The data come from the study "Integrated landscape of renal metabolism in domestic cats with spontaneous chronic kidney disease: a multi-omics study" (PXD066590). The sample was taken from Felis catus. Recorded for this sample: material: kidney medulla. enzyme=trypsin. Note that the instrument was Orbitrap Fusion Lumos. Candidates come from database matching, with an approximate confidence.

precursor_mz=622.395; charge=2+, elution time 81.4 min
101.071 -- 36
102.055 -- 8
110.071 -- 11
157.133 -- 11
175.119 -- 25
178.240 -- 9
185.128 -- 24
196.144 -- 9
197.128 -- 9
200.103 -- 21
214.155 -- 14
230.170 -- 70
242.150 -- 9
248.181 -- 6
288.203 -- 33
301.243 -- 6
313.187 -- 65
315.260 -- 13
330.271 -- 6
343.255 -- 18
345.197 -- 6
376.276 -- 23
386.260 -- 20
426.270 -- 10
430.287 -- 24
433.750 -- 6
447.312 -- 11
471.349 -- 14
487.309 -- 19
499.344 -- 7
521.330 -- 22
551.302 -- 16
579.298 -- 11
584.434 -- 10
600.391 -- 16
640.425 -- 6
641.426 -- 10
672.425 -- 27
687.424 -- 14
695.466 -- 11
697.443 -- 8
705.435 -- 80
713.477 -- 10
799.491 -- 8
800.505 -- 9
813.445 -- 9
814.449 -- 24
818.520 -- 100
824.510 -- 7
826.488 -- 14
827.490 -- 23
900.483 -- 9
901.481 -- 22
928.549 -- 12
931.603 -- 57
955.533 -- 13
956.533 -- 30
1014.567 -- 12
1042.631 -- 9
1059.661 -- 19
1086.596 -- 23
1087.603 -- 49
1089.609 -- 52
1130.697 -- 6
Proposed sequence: LAQIIK[TMT6plex]ESL - high, 95%
Mods: a TMT 6/10/11-plex tag on K6 | Calculated mass: 1242.7750 Da | Explained intensity: 45% | Bond coverage: 5 of 8 | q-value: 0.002 | Source protein: Aminotransferase class I/classII large domain-containing protein (AADAT, A0ABI7WUM6) | Location: 417-425 | Protein's organism: Felis catus
Ions assigned: 705.435 (y4), 818.520 (y5), 931.603 (y6), 1059.661 (y7), 1130.697 (y8), 185.128 (b2), 313.187 (b3), 426.270 (b4), 687.424 (y4-H2O), 800.505 (y5-H2O), 1042.631 (y7-NH3), 521.330 (y7-H2O++), 157.133 (a2), 584.434 (internal-IIK[TMT6plex]), 600.391 (internal-IK[TMT6plex]E), 713.477 (internal-IIK[TMT6plex]E), 101.071 (immonium Q), 102.055 (immonium E), 230.170 (whole tag)